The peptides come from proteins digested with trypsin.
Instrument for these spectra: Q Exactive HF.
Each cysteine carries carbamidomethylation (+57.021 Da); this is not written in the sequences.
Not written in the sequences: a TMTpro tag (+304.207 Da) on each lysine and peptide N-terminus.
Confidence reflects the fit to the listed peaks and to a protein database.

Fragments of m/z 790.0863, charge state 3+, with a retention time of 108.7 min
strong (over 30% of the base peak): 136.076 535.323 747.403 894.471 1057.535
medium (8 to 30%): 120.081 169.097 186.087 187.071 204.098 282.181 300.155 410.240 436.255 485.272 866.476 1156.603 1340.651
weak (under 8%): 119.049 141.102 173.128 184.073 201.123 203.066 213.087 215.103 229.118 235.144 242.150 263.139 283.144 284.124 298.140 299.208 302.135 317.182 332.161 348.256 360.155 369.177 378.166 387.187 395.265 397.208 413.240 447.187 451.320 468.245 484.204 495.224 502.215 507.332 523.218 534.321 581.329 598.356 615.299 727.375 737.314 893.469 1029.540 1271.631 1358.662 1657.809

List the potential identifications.
MVPDFYVDSIADLLPALQG - 99%

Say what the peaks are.
204.098 = y2+; 317.182 = y3+; 485.272 = y5+; 598.356 = y6+; 436.255 = b1+; 535.323 = b2+; 747.403 = b4+; 894.471 = b5+; 1057.535 = b6+; 1156.603 = b7+; 1271.631 = b8+; 1358.662 = b9+; 1657.809 = b12+; 186.087 = y2-H2O+; 187.071 = y2-NH3+; 300.155 = y3-NH3+; 468.245 = y5-NH3+; 581.329 = y6-NH3+; 1340.651 = b9-H2O+; 507.332 = a2+; 866.476 = a5+; 1029.540 = a6+; 141.102 = internal PA-CO; 169.097 = internal PA; 173.128 = internal SI-CO; 201.123 = internal SI; 203.066 = internal DS; 213.087 = internal PD; 215.103 = internal VD; 229.118 = internal DL; 235.144 = internal YV-CO; 242.150 = internal LQ; 263.139 = internal YV; 282.181 = internal LPA; 284.124 = internal VDS-H2O; 302.135 = internal VDS; 360.155 = internal PDF; 378.166 = internal YVD; 387.187 = internal DSIA; 395.265 = internal LLPA; 410.240 = internal PALQ; 413.240 = internal IADL; 523.218 = internal PDFY; 737.314 = internal PDFYVD; 120.081 = immonium F; 136.076 = immonium Y

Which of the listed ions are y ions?
y2, y3, y5 and y6.

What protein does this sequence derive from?
Glycerol-3-phosphate phosphatase (Pgp, D3ZDK7), residues 303 to 321.

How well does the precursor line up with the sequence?
A theoretical m/z of 790.0858 puts the error at +0.6 ppm.

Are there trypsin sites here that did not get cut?
No.